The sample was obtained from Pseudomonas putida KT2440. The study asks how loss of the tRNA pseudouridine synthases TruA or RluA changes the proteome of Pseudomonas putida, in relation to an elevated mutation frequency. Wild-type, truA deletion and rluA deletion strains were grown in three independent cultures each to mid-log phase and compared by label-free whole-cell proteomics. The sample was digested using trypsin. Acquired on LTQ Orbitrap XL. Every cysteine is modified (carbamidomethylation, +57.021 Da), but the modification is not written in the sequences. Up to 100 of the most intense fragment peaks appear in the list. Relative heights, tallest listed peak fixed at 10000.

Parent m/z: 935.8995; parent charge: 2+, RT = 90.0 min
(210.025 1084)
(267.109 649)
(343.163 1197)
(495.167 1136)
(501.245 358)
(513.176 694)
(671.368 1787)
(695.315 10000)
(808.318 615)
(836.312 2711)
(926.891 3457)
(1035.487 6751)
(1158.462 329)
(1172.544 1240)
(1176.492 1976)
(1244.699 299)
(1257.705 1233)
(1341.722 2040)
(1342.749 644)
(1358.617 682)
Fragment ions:
y5: 695.315
y8: 1035.487
precursor-H2O++: 926.891
b6: 836.312
b9: 1176.492
y9: 1172.544
b4-H2O: 495.167
b4: 513.176
y10: 1358.617
b2: 267.109
a6: 808.318
b9-H2O: 1158.462
Call: EHMDWHPKDPEMYR (fairly confident)
Monoisotopic mass: 1869.7927 Da
Share of listed intensity explained: 78%
Bonds covered: 5 of 13
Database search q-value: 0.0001
Taxon: Pseudomonas putida
Stretches of unproven order: E1-H2, M3-D4, P7-D9, P10-R14